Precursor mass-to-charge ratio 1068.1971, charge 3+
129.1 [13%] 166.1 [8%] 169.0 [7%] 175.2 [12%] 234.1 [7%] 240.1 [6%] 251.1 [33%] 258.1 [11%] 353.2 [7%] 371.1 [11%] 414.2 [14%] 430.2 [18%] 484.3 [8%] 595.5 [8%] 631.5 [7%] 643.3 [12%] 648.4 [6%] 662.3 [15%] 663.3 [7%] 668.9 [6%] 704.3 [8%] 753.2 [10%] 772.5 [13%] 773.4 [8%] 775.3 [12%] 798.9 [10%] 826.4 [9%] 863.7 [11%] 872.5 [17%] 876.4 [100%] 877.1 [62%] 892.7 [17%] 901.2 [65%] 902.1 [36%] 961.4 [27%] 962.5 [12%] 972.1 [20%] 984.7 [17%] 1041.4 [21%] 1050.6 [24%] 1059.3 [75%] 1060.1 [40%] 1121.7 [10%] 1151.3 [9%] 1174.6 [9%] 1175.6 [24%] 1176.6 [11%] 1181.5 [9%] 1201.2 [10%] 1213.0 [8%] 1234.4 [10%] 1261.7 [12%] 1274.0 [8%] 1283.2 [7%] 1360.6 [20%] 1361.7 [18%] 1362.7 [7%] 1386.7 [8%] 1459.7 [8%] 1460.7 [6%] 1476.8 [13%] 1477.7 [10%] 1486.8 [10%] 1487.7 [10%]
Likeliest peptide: LHYQTPN(deam)KSEQEGTEVGQTLWLTTDVAR
Match probability: 0.65
Other contenders: LHYQTPNKSEQ(deam)EGTEVGQTLWLTTDVAR - 0.10
Assigned peaks, assuming the first:
129.1 [13%](unknown) 166.1 [8%](unknown) 169.0 [7%](unknown) 175.2 [12%](y1) 234.1 [7%](b2-NH3) 240.1 [6%](unknown) 251.1 [33%](b2) 258.1 [11%](unknown) 353.2 [7%](unknown) 371.1 [11%](b6++) 414.2 [14%](b3) 430.2 [18%](unknown) 484.3 [8%](unknown) 595.5 [8%](unknown) 631.5 [7%](unknown) 643.3 [12%](b5) 648.4 [6%](unknown) 662.3 [15%](y6) 663.3 [7%](y6 isotope) 668.9 [6%](unknown) 704.3 [8%](unknown) 753.2 [10%](unknown) 772.5 [13%](unknown) 773.4 [8%](unknown) 775.3 [12%](y7) 798.9 [10%](b14-H2O++) 826.4 [9%](unknown) 863.7 [11%](unknown) 872.5 [17%](b15++) 876.4 [100%](unknown) 877.1 [62%](unknown) 892.7 [17%](unknown) 901.2 [65%](unknown) 902.1 [36%](unknown) 961.4 [27%](y8) 962.5 [12%](y8 isotope) 972.1 [20%](unknown) 984.7 [17%](unknown) 1041.4 [21%](unknown) 1050.6 [24%](unknown) 1059.3 [75%](unknown) 1060.1 [40%](unknown) 1121.7 [10%](b20++) 1151.3 [9%](unknown) 1174.6 [9%](y21++) 1175.6 [24%](y10) 1176.6 [11%](y10 isotope) 1181.5 [9%](b10-H2O) 1201.2 [10%](unknown) 1213.0 [8%](unknown) 1234.4 [10%](unknown) 1261.7 [12%](unknown) 1274.0 [8%](unknown) 1283.2 [7%](unknown) 1360.6 [20%](y12) 1361.7 [18%](y12 isotope) 1362.7 [7%](unknown) 1386.7 [8%](unknown) 1459.7 [8%](y13) 1460.7 [6%](y13 isotope) 1476.8 [13%](y26++) 1477.7 [10%](unknown) 1486.8 [10%](unknown) 1487.7 [10%](unknown)

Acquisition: Proteins were digested with trypsin. Spectra were acquired by HCD fragmentation; the instrument was Orbitrap Fusion. MS2 resolution: low (0.5 m/z tolerance).